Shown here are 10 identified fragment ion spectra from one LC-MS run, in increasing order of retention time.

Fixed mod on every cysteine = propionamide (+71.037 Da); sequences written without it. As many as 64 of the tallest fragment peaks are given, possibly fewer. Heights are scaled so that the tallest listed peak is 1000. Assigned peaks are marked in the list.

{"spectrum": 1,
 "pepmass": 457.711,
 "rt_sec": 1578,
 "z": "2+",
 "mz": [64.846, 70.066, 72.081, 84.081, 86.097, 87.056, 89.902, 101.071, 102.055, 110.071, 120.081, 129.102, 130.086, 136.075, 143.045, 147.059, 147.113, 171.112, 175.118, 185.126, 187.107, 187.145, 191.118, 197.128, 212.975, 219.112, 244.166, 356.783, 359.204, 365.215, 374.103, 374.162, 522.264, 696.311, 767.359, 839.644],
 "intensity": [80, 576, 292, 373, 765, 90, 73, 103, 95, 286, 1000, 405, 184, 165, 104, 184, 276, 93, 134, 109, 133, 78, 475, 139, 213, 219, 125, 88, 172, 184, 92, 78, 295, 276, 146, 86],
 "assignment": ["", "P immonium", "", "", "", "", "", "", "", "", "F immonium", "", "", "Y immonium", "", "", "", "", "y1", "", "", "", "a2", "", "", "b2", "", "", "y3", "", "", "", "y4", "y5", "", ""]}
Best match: FACYSPR
P(correct): 0.99
PTMs: only the fixed ones

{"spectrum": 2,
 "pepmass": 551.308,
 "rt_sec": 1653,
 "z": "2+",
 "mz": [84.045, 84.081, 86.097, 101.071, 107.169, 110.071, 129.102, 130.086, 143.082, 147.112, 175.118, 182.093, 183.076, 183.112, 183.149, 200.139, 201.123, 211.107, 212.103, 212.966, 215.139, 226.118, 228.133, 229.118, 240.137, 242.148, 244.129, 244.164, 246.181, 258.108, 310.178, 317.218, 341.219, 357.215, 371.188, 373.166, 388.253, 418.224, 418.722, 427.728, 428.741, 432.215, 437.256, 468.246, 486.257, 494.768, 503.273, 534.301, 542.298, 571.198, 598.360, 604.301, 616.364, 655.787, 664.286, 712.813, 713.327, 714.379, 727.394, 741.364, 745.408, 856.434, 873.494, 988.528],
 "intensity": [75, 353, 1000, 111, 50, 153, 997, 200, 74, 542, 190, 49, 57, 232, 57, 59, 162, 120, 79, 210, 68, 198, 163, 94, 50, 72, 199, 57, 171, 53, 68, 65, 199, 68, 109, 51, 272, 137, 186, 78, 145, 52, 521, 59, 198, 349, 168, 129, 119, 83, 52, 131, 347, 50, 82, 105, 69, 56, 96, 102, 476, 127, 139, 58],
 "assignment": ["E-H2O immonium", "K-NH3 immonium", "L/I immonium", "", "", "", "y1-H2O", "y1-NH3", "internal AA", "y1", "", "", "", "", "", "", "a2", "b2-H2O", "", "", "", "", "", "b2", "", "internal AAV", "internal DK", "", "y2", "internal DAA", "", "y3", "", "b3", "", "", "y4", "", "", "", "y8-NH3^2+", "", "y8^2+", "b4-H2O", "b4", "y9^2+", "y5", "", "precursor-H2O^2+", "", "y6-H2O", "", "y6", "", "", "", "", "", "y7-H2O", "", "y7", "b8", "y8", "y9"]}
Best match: LDKELDAAVK
P(correct): 0.90
PTMs: none

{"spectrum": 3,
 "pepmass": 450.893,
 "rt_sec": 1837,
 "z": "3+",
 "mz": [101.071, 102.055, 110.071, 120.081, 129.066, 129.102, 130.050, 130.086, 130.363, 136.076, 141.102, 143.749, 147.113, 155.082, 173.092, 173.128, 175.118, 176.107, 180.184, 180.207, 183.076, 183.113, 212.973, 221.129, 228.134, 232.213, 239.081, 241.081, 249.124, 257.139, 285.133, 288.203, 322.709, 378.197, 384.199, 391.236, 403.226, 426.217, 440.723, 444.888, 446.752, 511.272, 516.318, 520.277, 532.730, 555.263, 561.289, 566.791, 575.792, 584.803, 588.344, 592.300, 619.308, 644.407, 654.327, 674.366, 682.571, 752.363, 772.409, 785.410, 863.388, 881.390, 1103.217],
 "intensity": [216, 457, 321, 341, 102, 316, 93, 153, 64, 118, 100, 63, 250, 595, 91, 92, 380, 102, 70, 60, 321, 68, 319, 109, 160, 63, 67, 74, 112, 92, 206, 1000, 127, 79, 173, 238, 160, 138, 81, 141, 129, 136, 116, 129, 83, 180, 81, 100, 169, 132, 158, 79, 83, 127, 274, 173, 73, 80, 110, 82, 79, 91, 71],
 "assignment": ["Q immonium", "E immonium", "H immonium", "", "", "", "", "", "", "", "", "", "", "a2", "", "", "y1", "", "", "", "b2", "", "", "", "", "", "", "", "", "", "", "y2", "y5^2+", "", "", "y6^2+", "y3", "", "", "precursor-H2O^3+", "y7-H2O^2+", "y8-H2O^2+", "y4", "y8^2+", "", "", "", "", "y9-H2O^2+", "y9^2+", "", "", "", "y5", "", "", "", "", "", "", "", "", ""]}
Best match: (-17.03)-QAEEEHKIDLR
P(correct): 0.99
PTMs: cyclisation to pyroglutamate on the N-terminus

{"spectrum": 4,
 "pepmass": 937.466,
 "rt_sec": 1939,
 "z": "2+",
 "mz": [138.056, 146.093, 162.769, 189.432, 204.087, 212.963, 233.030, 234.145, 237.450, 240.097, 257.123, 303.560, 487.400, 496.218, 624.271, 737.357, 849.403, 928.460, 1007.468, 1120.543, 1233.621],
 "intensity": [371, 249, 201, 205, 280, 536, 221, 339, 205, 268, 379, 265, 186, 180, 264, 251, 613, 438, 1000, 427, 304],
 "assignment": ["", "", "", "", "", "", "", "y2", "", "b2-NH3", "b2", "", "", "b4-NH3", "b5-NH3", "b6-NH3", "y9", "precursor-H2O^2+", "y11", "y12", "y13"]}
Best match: QQQQQLLASPTSGSADSK
P(correct): 0.90
PTMs: none

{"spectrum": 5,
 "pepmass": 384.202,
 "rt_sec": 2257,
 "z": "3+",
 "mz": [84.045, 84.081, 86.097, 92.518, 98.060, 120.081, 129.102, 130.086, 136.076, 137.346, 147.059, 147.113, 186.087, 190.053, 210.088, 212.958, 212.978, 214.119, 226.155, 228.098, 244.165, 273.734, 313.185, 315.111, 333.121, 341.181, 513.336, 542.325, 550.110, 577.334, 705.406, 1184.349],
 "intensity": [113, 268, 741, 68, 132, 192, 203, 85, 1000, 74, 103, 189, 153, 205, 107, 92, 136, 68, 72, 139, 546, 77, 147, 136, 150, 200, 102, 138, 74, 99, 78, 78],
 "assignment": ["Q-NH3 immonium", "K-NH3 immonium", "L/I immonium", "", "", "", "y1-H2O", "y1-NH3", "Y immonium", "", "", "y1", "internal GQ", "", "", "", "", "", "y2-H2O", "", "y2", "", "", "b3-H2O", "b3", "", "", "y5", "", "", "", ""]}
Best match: ASCLYGQLPK
P(correct): 0.99
PTMs: only the fixed ones

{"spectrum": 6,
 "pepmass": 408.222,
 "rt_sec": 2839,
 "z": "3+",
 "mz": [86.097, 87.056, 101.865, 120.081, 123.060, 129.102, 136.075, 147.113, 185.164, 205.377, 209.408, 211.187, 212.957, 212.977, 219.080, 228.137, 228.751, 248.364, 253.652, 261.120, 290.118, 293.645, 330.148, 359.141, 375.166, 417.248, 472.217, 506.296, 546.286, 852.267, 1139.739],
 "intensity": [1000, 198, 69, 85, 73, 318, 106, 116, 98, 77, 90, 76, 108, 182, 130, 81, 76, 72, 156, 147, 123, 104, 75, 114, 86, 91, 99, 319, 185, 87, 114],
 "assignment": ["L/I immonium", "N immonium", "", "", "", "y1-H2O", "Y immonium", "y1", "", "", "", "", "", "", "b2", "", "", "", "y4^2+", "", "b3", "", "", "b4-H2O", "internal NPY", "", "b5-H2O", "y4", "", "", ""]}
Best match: M(+15.99)AASLLNPYVK
P(correct): 0.90
PTMs: oxidation on M1

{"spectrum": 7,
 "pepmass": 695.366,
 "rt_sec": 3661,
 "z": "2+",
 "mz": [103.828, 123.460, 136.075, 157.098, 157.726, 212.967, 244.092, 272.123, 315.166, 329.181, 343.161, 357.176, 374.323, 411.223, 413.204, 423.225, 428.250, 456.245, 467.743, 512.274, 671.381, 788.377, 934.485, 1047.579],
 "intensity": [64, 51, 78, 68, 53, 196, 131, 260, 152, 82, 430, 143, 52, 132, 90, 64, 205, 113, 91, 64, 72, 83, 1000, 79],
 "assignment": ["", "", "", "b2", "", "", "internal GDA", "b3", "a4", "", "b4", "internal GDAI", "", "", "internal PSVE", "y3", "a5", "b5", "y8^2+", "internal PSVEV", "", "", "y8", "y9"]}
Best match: VGDAIPSVEVFEK
P(correct): 0.90
PTMs: none

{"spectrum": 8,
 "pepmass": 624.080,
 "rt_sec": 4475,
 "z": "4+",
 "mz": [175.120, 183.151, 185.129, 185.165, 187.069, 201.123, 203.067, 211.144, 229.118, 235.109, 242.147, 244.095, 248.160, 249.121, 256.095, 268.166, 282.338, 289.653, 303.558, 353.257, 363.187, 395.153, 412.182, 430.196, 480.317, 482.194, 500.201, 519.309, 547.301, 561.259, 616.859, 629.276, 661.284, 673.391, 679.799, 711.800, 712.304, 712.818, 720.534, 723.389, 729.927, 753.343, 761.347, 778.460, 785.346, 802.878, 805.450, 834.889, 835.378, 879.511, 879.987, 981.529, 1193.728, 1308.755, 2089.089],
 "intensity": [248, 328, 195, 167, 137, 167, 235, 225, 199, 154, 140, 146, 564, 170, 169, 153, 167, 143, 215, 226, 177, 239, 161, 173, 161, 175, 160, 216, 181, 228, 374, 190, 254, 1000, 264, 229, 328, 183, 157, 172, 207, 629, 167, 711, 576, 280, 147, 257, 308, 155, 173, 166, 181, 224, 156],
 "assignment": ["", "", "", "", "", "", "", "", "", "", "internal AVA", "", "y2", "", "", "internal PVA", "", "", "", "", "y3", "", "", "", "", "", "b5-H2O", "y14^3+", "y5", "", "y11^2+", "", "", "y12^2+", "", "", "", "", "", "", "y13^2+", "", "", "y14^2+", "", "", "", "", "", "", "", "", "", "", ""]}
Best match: EATESFASDPILYRPVAVALDTK
P(correct): 0.90
PTMs: none

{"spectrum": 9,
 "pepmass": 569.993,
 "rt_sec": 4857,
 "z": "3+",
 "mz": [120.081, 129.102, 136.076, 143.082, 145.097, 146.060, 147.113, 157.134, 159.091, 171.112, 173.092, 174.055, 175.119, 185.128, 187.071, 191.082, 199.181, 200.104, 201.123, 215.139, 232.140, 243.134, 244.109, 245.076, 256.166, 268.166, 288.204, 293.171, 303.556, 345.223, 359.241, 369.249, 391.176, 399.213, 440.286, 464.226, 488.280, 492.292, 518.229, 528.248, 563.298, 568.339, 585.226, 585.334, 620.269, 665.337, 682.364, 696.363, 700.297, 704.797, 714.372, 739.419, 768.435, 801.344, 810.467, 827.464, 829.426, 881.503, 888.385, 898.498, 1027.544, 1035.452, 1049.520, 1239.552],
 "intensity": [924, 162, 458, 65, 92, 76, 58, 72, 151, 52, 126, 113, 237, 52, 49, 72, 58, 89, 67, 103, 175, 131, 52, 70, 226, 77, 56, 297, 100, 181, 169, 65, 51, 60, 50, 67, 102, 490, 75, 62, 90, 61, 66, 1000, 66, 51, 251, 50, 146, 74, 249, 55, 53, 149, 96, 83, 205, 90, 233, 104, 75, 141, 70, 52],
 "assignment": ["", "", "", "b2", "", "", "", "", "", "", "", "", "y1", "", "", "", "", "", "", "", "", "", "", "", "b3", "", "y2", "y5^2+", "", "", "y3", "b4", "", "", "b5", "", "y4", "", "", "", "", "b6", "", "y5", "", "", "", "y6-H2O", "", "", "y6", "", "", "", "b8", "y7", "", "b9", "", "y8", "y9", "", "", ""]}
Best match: AALLAQLEALEPEALR
P(correct): 0.99
PTMs: none

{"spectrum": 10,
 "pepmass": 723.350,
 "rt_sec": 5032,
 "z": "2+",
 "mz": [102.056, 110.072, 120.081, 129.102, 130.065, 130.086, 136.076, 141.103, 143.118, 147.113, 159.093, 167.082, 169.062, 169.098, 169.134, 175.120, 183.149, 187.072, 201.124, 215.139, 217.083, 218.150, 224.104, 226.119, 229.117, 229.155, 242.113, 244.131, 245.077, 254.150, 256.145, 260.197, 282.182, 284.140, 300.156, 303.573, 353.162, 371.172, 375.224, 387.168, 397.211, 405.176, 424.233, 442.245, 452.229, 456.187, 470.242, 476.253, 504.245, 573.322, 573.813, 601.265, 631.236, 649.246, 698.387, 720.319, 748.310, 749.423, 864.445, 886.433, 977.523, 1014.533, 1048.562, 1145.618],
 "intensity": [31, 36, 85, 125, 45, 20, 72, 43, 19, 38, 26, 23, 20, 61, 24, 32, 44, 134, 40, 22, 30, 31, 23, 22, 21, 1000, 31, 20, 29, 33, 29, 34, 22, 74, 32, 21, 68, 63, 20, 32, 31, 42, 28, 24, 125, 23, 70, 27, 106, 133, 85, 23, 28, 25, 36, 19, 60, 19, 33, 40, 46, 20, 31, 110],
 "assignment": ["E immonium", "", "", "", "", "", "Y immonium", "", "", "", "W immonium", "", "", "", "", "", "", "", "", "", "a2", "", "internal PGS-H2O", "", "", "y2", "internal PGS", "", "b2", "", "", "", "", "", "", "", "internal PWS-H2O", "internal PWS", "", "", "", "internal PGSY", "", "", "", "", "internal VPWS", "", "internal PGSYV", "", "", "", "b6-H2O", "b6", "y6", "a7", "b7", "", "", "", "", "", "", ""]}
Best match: DEPGSYVPWSVPI
P(correct): 0.90
PTMs: none

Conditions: Source organism: Bos taurus. Sample details: strain: German Holstein; material: kidney cortex and medulla; medium: total mixed ration, 15% crude protein. Proteins were cut into peptides with trypsin. Instrument for these spectra: Q Exactive HF.